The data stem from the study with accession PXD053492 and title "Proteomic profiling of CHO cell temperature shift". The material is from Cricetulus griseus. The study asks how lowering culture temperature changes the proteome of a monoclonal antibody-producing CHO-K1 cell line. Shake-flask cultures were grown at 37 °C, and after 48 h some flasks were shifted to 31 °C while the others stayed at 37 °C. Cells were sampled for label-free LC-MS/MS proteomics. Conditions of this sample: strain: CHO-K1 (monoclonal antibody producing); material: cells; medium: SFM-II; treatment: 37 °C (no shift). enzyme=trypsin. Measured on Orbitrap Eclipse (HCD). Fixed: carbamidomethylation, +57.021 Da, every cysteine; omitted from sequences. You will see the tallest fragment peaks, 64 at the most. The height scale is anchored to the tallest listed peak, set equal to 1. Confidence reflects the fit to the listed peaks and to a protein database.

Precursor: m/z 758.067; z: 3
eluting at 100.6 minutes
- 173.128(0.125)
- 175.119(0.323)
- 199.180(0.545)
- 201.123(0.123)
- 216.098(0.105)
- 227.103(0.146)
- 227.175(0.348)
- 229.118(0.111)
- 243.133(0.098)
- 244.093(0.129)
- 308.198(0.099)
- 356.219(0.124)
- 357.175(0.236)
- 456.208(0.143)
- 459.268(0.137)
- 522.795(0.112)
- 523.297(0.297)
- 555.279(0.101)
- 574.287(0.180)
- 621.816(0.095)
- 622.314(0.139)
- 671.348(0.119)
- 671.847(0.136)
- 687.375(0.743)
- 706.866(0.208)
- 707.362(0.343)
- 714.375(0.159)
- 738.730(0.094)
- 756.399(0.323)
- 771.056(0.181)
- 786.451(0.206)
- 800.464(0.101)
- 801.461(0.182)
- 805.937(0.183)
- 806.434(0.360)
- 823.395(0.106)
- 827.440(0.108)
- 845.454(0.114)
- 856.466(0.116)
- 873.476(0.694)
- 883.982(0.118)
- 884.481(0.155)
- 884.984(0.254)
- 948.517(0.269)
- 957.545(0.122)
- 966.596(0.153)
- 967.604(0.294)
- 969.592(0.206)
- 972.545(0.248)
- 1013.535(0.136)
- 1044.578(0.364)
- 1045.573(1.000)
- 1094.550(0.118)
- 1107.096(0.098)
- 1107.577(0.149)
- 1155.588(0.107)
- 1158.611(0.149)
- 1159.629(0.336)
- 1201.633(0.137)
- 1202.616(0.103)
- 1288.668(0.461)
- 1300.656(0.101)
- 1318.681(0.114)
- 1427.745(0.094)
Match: FAQALQSVPETQVSVLDNGLR, probability 90%
Modifications: none
Calculated mass: 2271.1859 Da
Share of listed intensity explained: 26%
Bond coverage: 9 of 20
Neutral mass: 2271.179 Da
What each peak is: 175.119 [y1]; 456.208 [int PETQ]; 459.268 [y4]; 555.279 [int PETQV]; 574.287 [y5]; 687.375 [y6]; 714.375 [y13^2+]; 786.451 [y7]; 827.440 [b8-H2O]; 845.454 [b8]; 873.476 [y8]; 972.545 [y9]; 1201.633 [y11]; 1300.656 [b12]; 1427.745 [y13]